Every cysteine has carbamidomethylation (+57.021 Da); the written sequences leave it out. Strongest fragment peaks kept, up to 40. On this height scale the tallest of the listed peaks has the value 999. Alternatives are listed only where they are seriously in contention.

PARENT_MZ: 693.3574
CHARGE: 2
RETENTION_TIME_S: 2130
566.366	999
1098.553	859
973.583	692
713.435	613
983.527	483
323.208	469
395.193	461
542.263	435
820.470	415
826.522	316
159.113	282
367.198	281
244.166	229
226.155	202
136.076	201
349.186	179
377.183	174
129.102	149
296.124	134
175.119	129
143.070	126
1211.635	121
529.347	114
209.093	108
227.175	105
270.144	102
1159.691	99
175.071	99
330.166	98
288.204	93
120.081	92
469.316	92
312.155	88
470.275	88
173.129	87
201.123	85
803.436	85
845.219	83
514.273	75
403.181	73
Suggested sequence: SSIDYQYQLLR
Probability correct: 99%
Molecular formula: C62H96N16O20
Theoretical neutral mass: 1384.6987 Da
Cleavages seen: 7 of 10
From protein: CCR4-NOT transcription complex subunit 8 (CNOT8, Q9UFF9)
Residues: 56-66
Taxon: Homo sapiens
Order not fixed by the main ion series: Q6-Y7, Q8-L9
Ions assigned:
175.119,y1
288.204,y2
529.347,y4
820.470,y6
983.527,y7
1098.553,y8
1211.635,y9
175.071,b2
403.181,b4
803.436,y6-NH3
270.144,b3-H2O
136.076,immonium Y

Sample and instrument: This sample is of Homo sapiens origin. Sample conditions: strain: HEK293T; material: cell lysate immunoprecipitate; genotype: Flag-DCLK1 overexpression; extract: co-immunoprecipitation. Digestion was done with trypsin. The instrument was Q Exactive Plus, and the fragmentation method was HCD.